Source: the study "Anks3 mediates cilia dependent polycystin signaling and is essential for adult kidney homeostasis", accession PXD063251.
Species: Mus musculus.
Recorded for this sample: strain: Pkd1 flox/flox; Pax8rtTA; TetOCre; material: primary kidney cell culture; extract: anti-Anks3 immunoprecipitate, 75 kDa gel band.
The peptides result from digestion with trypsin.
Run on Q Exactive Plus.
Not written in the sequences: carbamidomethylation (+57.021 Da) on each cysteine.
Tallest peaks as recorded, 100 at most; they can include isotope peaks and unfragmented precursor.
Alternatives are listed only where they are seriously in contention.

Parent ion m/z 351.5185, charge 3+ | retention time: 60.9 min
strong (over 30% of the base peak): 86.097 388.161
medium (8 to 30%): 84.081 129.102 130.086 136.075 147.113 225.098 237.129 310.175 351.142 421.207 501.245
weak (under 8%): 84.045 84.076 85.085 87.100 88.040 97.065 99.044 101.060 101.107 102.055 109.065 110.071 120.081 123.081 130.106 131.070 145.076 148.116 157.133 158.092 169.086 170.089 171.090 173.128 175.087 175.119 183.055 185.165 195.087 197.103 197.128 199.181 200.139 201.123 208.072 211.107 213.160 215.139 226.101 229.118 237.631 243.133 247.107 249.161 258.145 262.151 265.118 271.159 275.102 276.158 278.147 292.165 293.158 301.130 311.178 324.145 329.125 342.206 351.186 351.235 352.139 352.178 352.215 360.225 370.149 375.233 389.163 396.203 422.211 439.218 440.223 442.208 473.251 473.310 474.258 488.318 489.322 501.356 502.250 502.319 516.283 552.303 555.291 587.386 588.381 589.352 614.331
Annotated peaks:
y(1) 147.11
y(2) 310.18
y(3) 439.22
y(4) 552.30
b(2) 225.10
b(3) 388.16
b(4) 501.25
b(5) 614.33
y(1)-H2O 129.10
y(1)-NH3 130.09
y(2)-H2O 292.17
y(3)-H2O 421.21
y(3)-H2O²⁺ 211.11
b(3)-H2O 370.15
a(2) 197.10
a(4) 473.25
internal LE-CO 215.14
internal LE 243.13
internal HY 301.13
imm. E-H2O 84.05
imm. K-NH3 84.08
imm. L/I 86.10
imm. K 101.11
imm. E 102.06
imm. H 110.07
imm. Y 136.08
imm. K-NH3 isotope 85.09
imm. L/I isotope 87.10
y(1)-H2O isotope 130.11
y(1) isotope 148.12
b(2) isotope 226.10
y(2) isotope 311.18
b(3) isotope 389.16
y(3)-H2O isotope 422.21
y(3) isotope 440.22
a(4) isotope 474.26
b(4) isotope 502.25
Top candidate: SHYLLEYK
Match confidence: 99%
Elemental formula: C50H73N11O14
Precursor mass error: -0.2 ppm
Matched intensity: 75%
Cleavages seen: 6 of 7
Source protein: SH3 domain-binding protein 4 (Sh3bp4, Q921I6)
Protein positions: 670-677
Organism: Mus musculus
Measured neutral mass: 1051.534 Da
Stretches of unproven order: S1-H2